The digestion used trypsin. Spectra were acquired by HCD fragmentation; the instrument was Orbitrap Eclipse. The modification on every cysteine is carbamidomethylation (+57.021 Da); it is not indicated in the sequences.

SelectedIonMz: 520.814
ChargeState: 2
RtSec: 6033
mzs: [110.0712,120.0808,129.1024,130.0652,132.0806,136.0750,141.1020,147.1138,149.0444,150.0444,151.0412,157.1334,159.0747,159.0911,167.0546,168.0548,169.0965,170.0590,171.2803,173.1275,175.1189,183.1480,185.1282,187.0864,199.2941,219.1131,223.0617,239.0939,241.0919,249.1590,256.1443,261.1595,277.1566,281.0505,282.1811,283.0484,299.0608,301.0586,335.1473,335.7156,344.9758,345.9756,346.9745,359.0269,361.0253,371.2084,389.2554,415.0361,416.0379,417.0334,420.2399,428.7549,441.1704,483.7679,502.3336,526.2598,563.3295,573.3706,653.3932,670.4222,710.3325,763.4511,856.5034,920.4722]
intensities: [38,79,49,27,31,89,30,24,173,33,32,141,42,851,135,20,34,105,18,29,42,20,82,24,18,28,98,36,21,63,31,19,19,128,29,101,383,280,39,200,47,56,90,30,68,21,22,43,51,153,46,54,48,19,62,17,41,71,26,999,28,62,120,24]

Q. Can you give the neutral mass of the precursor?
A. Multiplying (m/z − 1.00728) by 2 gives a neutral mass of 1039.613 Da.

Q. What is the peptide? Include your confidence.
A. ALWPALLTR, 0.99

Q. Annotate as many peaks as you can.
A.
mz,ion
175.12,y1
502.33,y4
573.37,y5
670.42,y6
335.72,y6^2+
856.50,y7
428.75,y7^2+
185.13,b2
371.21,b3
653.39,y6-17
420.24,y7-17^2+
157.13,a2
141.10,int(PA-28)
169.10,int(PA)
282.18,int(PAL)
159.09,imm(W)

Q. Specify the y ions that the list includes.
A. y1, y4, y5, y6 and y7.